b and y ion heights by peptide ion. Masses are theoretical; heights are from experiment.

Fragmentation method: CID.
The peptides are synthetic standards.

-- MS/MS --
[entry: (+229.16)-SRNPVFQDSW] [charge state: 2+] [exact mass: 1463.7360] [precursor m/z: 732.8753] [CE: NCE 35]
m/z (Th),Relative intensity,assignment
587.346,100,b3
630.830,30,b9^2
529.801,11,b7^2
783.467,11,b5
930.536,8,b6
878.404,7,y7
392.237,4,b5^2
465.772,4,b6^2
473.303,4,b2
682.283,4,y5
1058.594,3,b7
1173.621,3,b8
292.129,2,y2
535.215,2,y4
574.778,2,y9^2
684.399,2,b4
1148.548,1,y9
1260.653,1,b9

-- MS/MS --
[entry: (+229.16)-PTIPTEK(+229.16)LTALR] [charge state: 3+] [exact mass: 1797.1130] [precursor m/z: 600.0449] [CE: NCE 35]
m/z (Th),Relative intensity,assignment
812.508,100,b11^2
755.966,86,b10^2
629.390,70,y9^2
541.355,45,b3
465.819,42,y6^2
230.648,29,y4^2
720.447,24,b9^2
685.932,21,y10^2
428.271,20,b2
1257.773,20,y9
669.924,18,b8^2
613.381,17,b7^2
736.456,17,y11^2
573.372,11,y5
868.498,11,b6
175.119,9,y1
580.864,9,y8^2
460.288,8,y4
530.340,6,y7^2
359.240,5,y3
739.455,3,b5
930.630,3,y6

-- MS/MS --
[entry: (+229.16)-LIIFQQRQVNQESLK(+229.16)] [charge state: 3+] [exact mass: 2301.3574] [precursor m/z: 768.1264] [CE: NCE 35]
m/z (Th),Relative intensity,assignment
735.443,100,b10^2
980.562,69,y14^2
924.020,64,y13^2
376.276,33,y1
863.994,33,b12^2
576.392,31,y3
867.478,28,y12^2
456.338,22,b2
907.510,22,b13^2
343.254,21,b1
569.422,21,b3
716.491,20,b4
947.536,18,y6
972.608,18,b6
564.858,16,b7^2
678.422,14,b9^2
705.434,14,y4
799.472,14,b11^2
844.549,13,b5
964.052,13,b14^2
729.915,10,y10^2
474.272,9,y6^2
793.944,9,y11^2
628.887,8,b8^2
665.886,8,y9^2
1046.604,8,y7
489.360,7,y2
833.493,6,y5
1174.663,6,y8
587.835,5,y8^2
1128.709,1,b7
1355.836,1,b9
1469.879,1,b10

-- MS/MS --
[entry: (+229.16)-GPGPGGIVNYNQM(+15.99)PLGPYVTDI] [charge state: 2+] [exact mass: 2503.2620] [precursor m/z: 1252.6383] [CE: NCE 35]
m/z (Th),Relative intensity,assignment
1530.757,100,b13
974.519,72,y9
1740.894,43,b15
764.383,29,y7
864.514,23,b8
1121.555,19,y10
1141.620,19,b10
1383.722,18,b12
765.446,16,b7
1797.916,15,b16
1640.762,14,y14
978.557,12,b9
1363.656,12,y12
707.361,9,y6
1526.720,6,y13
1739.831,5,y15
441.266,3,b3
877.467,2,y8
1255.663,2,b11
447.245,1,y4
652.362,1,b6
1627.810,1,b14
1909.936,1,y17

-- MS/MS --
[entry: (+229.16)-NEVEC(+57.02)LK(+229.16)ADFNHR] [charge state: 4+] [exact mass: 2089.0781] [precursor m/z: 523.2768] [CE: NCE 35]
m/z (Th),Relative intensity,assignment
759.353,100,y6
695.367,91,y9^2
473.256,71,b2
615.351,68,y8^2
558.809,61,y7^2
572.324,59,b3
573.289,47,y4
701.367,47,b4
666.373,30,b7^2
463.913,28,y9^3
688.316,26,y5
230.110,21,y5^3
287.148,20,y4^2
701.892,20,b8^2
380.180,18,y6^2
861.397,17,b5
426.221,13,y3
506.928,13,y10^3
410.570,9,y8^3
344.213,8,b1
539.951,7,y11^3
639.329,7,b12^3
312.178,4,y2
372.875,4,y7^3
889.961,4,b11^2
175.119,3,y1
582.965,2,y12^3
832.940,2,b10^2

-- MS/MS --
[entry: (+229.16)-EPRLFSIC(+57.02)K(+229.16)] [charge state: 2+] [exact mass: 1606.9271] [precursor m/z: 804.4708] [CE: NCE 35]
m/z (Th),Relative intensity,assignment
625.368,100,y8^2
725.451,7,b4
536.306,6,y2
996.575,6,y6
1249.729,6,y8
359.213,5,b1
376.276,4,y1
736.422,4,y4
883.491,4,y5
1232.666,4,b8
616.837,3,b8^2
612.367,2,b3
649.390,2,y3
1072.635,2,b7
536.821,1,b7^2

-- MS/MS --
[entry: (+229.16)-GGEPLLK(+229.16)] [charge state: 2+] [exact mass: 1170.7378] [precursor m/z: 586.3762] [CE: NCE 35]
m/z (Th),Relative intensity,assignment
699.497,100,y4
473.256,85,b3
376.276,36,y1
796.477,19,b6
489.360,16,y2
683.393,16,b5
344.213,9,b2
570.308,9,b4
885.561,6,y6
287.192,5,b1
602.444,3,y3
828.539,3,y5
350.252,1,y4^2
414.773,1,y5^2

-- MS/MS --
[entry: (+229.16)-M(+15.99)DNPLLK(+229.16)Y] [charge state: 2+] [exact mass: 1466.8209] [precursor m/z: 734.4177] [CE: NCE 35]
m/z (Th),Relative intensity,assignment
643.881,100,b7^2
976.603,83,y6
606.275,43,b3
862.560,36,y5
492.233,33,b2
539.339,25,y2
652.423,24,y3
929.496,13,b6
1091.630,12,y7
816.412,6,b5
377.206,3,b1
765.507,2,y4
1286.754,2,b7

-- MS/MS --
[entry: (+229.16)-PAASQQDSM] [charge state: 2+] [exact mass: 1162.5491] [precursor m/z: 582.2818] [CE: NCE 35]
m/z (Th),Relative intensity,assignment
469.297,100,b3
695.266,88,y6
684.388,64,b5
556.329,58,b4
812.446,52,b6
480.176,45,y4
927.473,45,b7
398.260,24,b2
766.304,21,y7
1014.505,21,b8
237.090,18,y2
608.234,15,y5
352.117,12,y3
837.341,6,y8

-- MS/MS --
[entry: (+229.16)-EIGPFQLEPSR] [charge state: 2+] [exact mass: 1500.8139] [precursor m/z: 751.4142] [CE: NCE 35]
m/z (Th),Relative intensity,assignment
1143.625,100,b8
359.213,64,b1
1030.532,52,y9
729.389,31,y6
529.318,20,b3
472.297,18,b2
973.510,18,y8
901.498,16,b6
1014.582,16,b7
601.330,7,y5
773.440,7,b5
1327.710,7,b10
488.246,5,y4
876.457,4,y7
301.169,3,y5^2
626.371,3,b4
365.198,2,y6^2
487.259,2,y8^2
262.151,1,y2
515.769,1,y9^2
1240.677,1,b9